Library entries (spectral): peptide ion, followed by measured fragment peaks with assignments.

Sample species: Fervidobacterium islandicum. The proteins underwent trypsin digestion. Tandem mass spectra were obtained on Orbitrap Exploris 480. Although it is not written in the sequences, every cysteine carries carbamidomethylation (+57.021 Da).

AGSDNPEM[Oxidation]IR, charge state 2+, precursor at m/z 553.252
129.067	108	b_2
141.066	117	?
175.118	114	y_1
193.239	57	?
195.112	60	?
198.090	64	b_3-18
203.067	97	?
226.546	999	?
243.132	62	?
288.202	77	y_2
313.113	98	b_4-18
331.121	65	b_4
331.173	92	y_5^2
365.156	66	?
371.167	114	?
416.248	74	?
597.330	345	?
661.336	538	y_5
711.369	75	?
Estimated confidence: near certain, 98%